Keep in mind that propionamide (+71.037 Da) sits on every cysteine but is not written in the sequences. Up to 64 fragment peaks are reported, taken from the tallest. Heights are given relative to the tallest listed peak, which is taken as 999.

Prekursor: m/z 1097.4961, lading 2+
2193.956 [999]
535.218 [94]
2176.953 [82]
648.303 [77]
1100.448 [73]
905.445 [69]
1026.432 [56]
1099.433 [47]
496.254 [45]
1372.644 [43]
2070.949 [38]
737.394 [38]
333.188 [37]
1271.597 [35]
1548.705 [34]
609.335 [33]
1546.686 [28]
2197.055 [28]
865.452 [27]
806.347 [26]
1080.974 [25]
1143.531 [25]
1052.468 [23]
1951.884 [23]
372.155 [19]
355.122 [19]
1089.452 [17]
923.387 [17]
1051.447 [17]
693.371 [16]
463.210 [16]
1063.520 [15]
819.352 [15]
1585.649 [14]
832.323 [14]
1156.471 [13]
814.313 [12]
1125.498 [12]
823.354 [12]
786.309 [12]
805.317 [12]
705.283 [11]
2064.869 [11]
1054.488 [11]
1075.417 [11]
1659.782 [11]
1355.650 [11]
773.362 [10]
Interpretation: NQEYICTQDYQQLYGTR
Conf.: firm, 99%
Mods: only the fixed ones
Explained intensity: 26%
Backbone bonds with an ion: 12 of 16
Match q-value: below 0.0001
Protein match: Actin-binding LIM protein 3 (ABLIM3, O94929)
Position in protein: 65-81
Protein's organism: Homo sapiens
Ion assignments:
535.218 → b4
648.303 → b5
496.254 → y4
1372.644 → y11
737.394 → y6
333.188 → y3
1271.597 → y10
609.335 → y5
1546.686 → y12
865.452 → y7
1143.531 → y9
1951.884 → y15
372.155 → b3
355.122 → b3-NH3
923.387 → b7
1051.447 → b8
1585.649 → b12
805.317 → b6-NH3
1659.782 → y13

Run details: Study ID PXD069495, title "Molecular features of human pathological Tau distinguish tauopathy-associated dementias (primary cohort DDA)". The biological material was derived from Homo sapiens. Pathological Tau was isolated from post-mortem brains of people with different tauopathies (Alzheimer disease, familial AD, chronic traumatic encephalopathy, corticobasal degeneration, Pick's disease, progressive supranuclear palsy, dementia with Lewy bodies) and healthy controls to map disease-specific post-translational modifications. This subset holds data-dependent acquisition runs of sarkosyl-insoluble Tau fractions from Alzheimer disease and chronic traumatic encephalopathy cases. Sample conditions: material: cerebral cortex; clinical group: chronic traumatic encephalopathy; extract: sarkosyl-insoluble fraction. The protease used was trypsin. The spectra were recorded on timsTOF Pro.